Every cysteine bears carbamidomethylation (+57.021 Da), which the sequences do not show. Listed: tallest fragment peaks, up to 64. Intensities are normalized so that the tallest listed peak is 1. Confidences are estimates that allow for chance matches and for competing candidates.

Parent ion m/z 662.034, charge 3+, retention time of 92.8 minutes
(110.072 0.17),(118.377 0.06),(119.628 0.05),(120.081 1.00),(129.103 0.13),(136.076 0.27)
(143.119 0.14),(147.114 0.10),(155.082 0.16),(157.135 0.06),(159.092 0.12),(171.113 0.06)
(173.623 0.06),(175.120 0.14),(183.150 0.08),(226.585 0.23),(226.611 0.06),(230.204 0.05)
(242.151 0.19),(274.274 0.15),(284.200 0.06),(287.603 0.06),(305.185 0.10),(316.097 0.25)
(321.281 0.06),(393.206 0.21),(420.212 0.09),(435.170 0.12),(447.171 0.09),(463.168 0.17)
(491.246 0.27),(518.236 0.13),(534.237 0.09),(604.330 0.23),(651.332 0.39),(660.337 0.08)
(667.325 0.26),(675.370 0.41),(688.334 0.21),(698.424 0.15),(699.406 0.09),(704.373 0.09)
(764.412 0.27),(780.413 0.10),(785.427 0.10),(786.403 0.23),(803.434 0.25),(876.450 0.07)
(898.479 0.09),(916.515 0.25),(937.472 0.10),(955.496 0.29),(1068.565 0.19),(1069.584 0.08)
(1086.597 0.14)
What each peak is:
675.370 → y7
955.496 → b10
491.246 → y5
136.076 → imm. Y
916.515 → y9
803.434 → y8
604.330 → y6
786.403 → y8-NH3
393.206 → y8-H2O²⁺
688.334 → b7
242.151 → int. LQ
1068.565 → b11
155.082 → int. GP
143.119 → a2
1086.597 → y11
129.103 → y1-H2O
305.185 → y3
785.427 → y8-H2O
937.472 → b10-H2O
147.114 → y1
420.212 → y4
898.479 → b9
1069.584 → y11-NH3
660.337 → a7
284.200 → int. LGI
171.113 → b2
Hits:
- IGPEYAGPLGILQALADGTK - very high, 99%
PTMs: none
Intensity explained: 49%
Bonds covered: 12 of 19

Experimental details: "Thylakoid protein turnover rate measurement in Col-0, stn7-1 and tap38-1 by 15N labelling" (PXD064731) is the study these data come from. The sample material stems from Arabidopsis thaliana. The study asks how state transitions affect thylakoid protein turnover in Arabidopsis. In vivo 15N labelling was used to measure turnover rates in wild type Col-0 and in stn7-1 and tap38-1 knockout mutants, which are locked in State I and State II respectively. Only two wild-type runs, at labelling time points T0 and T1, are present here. Conditions of this sample: strain: Col-0; genotype: wild type; treatment: 15N metabolic labelling. Proteins were digested with trypsin. The peptide ions were fragmented by HCD; the mass spectrometer was Orbitrap Exploris 240.